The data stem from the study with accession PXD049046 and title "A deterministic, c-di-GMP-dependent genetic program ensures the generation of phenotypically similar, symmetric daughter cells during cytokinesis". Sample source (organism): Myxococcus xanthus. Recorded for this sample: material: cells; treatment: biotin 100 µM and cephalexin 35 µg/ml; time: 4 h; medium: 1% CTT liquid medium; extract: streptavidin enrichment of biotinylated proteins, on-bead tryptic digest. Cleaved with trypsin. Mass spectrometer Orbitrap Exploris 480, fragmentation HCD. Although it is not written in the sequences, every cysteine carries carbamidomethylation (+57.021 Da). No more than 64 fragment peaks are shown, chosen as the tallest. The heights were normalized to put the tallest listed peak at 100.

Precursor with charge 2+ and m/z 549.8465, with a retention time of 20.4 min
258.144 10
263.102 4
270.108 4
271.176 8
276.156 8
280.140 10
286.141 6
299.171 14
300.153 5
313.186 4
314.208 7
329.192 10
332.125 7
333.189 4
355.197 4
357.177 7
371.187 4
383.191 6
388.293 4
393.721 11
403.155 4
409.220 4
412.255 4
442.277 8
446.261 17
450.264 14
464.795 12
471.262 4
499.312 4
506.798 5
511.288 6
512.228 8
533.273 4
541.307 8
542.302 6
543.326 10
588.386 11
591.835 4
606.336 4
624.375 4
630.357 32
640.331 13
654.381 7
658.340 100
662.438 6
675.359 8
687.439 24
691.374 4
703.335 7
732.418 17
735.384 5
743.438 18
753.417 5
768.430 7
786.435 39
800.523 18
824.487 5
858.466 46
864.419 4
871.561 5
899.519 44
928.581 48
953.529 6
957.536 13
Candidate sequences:
#1 AVGAIVAELKK	99%
Monoisotopic mass: 1097.6808 Da
Share of listed intensity explained: 19%
Bond coverage: 6 of 10
Protein: Chaperonin GroEL 2 (groEL2, Q1D2S1)
Location: 122-132
Neutral mass: 1097.678 Da
Residues the ladder does not order: A1-V2, V6-E8
Matched peaks: 271.176 (a4); 299.171 (b4); 388.293 (y3); 412.255 (b5); 464.795 (y9^2); 687.439 (y6); 800.523 (y7); 824.487 (b9); 871.561 (y8); 928.581 (y9)